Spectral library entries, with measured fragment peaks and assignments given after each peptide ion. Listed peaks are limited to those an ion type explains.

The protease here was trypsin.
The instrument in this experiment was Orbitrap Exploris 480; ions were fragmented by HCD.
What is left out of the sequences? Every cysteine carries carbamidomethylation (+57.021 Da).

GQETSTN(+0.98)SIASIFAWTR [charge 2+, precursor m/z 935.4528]
120.08=11 <imm. F>
159.09=13 <imm. W>
169.06=30 <b2-17>
175.12=16 <y1>
186.09=91 <b2>
201.12=12 <int SI>
213.09=9 <int ET-18>
231.10=7 <int ET>
276.17=27 <y2>
298.10=15 <b3-17>
315.13=40 <b3>
399.15=11 <b4-17>
416.18=22 <b4>
462.25=32 <y3>
485.20=14 <b5-18>
533.28=32 <y4>
586.25=9 <b6-18>
680.35=54 <y5>
793.43=21 <y6>
880.47=51 <y7>
951.50=74 <y8>
1064.59=53 <y9>
1151.62=38 <y10>
1266.65=100 <y11>
1349.68=8 <y12-18>
1367.70=70 <y12>
1454.73=60 <y13>
1555.77=32 <y14>
1684.83=11 <y15>
Certainty: 0.99